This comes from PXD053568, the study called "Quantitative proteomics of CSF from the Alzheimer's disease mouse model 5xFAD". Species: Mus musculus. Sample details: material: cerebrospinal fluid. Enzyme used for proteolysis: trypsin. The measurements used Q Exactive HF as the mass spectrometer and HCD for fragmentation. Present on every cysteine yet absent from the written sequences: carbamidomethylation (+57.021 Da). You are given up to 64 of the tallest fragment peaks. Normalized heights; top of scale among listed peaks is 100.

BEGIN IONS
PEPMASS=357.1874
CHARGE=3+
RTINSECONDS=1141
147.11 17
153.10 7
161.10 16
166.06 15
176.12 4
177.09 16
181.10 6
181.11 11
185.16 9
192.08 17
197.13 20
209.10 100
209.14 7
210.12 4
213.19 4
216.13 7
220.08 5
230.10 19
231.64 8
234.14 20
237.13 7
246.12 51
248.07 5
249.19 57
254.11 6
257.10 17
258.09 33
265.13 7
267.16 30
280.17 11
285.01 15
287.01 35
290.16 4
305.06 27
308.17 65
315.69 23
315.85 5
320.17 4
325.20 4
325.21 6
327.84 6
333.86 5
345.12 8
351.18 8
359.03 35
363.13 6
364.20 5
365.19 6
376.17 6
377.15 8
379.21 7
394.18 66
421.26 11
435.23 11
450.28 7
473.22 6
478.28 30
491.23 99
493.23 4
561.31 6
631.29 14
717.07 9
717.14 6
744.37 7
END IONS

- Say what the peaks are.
  209.10 (b2) | 491.23 (y4) | 394.18 (y3) | 308.17 (b3) | 246.12 (y4++) | 258.09 (int(PC)) | 478.28 (b5) | 234.14 (y2) | 230.10 (int(PC-CO)) | 147.11 (y1) | 631.29 (y6-H2O) | 181.11 (a2) | 421.26 (b4) | 351.18 (precursor-H2O+++) | 377.15 (y3-NH3) | 345.12 (int(PCS)) | 209.14 (int(HV-CO)) | 450.28 (a5) | 237.13 (int(HV)) | 216.13 (y2-H2O) | 744.37 (y7-H2O) | 473.22 (y4-H2O) | 561.31 (b6-H2O) | 376.17 (y3-H2O) | 248.07 (int(CS)) | 220.08 (int(CS-CO))

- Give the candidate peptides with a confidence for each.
  AHVIGTPCSK
Estimated probability: 99%

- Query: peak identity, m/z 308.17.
  You are looking at b3 at m/z 308.17, which corresponds to the first 3 residues (AHV), charge 1+.

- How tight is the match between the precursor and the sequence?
  The calculated value is m/z 357.1868, and the resulting error is +1.6 ppm.